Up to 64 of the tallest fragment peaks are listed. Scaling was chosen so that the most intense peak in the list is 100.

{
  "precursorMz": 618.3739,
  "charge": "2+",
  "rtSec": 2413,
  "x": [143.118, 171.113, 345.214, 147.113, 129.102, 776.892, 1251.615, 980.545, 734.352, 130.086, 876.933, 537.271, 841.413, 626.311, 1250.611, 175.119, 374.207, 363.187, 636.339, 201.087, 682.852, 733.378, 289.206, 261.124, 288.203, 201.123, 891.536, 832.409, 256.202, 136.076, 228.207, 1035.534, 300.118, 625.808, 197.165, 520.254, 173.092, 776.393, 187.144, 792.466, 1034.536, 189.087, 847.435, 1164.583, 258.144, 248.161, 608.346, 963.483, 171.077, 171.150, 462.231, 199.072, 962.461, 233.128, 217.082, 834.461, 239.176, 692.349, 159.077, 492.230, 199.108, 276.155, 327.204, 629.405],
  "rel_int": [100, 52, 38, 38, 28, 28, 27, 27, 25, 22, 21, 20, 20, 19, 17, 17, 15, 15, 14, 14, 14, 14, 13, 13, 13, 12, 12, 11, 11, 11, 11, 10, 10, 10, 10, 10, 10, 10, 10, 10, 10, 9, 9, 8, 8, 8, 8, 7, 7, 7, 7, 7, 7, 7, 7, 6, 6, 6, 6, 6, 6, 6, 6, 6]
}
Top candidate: K(+14.02)IPYIYVPTK
Reliability: 90%
Mods: methylation on K1; Calculated mass: 1234.7325 Da; Precursor error: +0.6 ppm; Intensity explained: 30%; Stretches of unproven order: K1-I2, P3-I5
Interpreted peaks:
y1-H2O 129.102
y1-NH3 130.086
imm Y 136.076
y1 147.113
a2 228.207
b2-NH3 239.176
y2 248.161
b2 256.202
y3-H2O 327.204
y3 345.214
internal IPY 374.207
internal PYIY 537.271
b5 629.405
internal PYIYV 636.339
b6 792.466
b7 891.536
y8 980.545

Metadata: Conditions of this sample: organism: Metallosphaera javensis; material: whole cells; treatment: none (host monoculture). Enzyme used for proteolysis: trypsin. Measured on Orbitrap Exploris 480 (HCD).